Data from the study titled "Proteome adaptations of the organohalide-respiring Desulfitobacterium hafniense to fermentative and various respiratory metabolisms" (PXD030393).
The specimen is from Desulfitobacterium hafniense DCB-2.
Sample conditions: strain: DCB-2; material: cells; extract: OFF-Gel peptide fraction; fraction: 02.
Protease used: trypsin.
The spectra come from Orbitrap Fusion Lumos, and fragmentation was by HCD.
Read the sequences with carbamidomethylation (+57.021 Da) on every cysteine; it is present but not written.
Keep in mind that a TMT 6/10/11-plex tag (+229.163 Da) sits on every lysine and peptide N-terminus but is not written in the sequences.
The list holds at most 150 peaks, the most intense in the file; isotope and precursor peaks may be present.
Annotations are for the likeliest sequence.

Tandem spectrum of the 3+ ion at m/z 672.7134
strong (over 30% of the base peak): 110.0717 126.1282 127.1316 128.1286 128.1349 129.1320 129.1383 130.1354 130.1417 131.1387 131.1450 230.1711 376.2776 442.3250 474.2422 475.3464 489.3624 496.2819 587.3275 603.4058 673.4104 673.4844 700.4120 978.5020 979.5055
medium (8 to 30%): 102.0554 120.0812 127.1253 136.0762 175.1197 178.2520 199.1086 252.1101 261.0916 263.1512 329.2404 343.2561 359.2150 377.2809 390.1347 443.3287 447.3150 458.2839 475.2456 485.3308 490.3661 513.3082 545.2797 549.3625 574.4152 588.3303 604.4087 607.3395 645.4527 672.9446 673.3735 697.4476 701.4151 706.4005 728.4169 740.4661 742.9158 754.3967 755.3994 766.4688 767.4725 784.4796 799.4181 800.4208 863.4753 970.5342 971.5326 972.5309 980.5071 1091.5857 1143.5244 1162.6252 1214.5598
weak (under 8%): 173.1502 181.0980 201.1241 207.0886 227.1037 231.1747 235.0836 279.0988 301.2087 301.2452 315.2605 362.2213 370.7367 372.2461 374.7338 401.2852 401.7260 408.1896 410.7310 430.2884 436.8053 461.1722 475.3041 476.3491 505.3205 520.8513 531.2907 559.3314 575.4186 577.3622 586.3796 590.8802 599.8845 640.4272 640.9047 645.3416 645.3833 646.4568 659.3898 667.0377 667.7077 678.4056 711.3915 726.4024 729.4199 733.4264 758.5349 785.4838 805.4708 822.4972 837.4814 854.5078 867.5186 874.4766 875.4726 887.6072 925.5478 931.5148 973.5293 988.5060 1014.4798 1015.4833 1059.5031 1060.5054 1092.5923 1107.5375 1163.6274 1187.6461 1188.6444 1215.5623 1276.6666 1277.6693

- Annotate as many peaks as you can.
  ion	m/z
y1 +K	376.2776
y2 +L	489.3624
y3 +N	603.4058
y4 +H	740.4661
y4^2	370.7367
y5 +N	854.5078
y6 +A	925.5478
b1 +E	359.2150
b2 +D	474.2422
b3 +I	587.3275
b4 +I	700.4120
b5 +Y	863.4753
b6 +D	978.5020
b7 +I	1091.5857
b8 +A	1162.6252
b9 +N	1276.6666
y3-NH3	586.3796
y4-NH3^2	362.2213
y5-NH3	837.4814
y10-H2O^2	706.4005
a3	559.3314
prec-NH3^3	667.0377
immonium E	102.0554
immonium H	110.0717
immonium Y	136.0762
whole tag	230.1711
tag reporter	126.1282
tag reporter	127.1253
tag reporter	127.1316
tag reporter	128.1286
tag reporter	128.1349
tag reporter	129.1320
tag reporter	129.1383
tag reporter	130.1354
tag reporter	130.1417
tag reporter	131.1387
tag reporter	131.1450
whole tag 13C	231.1747
y1 13C	377.2809
b2 13C	475.2456
y2 13C	490.3661
b3 13C	588.3303
y3 13C	604.4087
b4 13C	701.4151
b6 13C	979.5055
b6 13C2	980.5071
b7 13C	1092.5923
b8 13C	1163.6274
b9 13C	1277.6693

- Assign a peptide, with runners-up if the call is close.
  EDIIYDIANHNLK
Match confidence: high
Also possible: none found

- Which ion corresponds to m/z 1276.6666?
  Peak m/z 1276.6666 -> b9: the first 9 residues (EDIIYDIAN), charge 1+.

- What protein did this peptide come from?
  Transcriptional regulator, TetR family (Dhaf_2179, B8FSK2), residues 58 to 70.

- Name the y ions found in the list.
  y1, y2, y3, y4, y5 and y6.

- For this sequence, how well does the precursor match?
  Taking 672.7104 as the calculated m/z, the error equals +4.5 ppm.